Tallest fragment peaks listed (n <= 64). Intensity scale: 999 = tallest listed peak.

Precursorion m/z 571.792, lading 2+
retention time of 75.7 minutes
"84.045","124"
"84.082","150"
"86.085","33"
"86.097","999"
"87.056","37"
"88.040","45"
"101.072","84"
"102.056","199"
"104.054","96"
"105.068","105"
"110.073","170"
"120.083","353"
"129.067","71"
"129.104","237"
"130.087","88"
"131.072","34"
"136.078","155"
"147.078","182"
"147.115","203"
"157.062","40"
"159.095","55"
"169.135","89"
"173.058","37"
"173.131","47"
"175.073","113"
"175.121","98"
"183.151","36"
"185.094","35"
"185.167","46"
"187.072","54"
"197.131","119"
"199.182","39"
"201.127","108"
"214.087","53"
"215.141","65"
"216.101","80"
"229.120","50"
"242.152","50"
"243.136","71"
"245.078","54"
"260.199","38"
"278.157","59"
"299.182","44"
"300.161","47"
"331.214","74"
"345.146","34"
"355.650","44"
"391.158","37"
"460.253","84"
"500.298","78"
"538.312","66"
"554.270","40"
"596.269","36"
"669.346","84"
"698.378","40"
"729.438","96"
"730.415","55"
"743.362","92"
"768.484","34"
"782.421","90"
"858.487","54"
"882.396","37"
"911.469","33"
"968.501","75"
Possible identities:
  SSGELMFLMK: firm
Monoisotopic mass: 1141.5512 Da; Matched intensity: 57%; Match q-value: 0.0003; Precursor neutral mass: 1141.569 Da; Specificity: one end was not made by the enzyme
Fragment matches: 84.05 imm(E-H2O), 84.08 imm(K-NH3), 86.10 imm(L/I), 102.06 imm(E), 104.05 imm(M), 120.08 imm(F), 129.10 y1-H2O, 130.09 y1-NH3, 147.08 a2, 147.12 y1, 157.06 b2-H2O, 175.07 b2, 187.07 internal GE, 214.09 b3-H2O, 215.14 internal EL-CO, 243.14 internal EL, 278.16 y2, 538.31 y4, 669.35 y5, 782.42 y6, 911.47 y7, 968.50 y8

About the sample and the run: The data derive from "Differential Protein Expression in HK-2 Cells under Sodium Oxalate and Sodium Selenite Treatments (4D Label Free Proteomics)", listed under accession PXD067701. The sample is from Homo sapiens. Protein cleavage by trypsin. Run on Q Exactive, fragmented with HCD.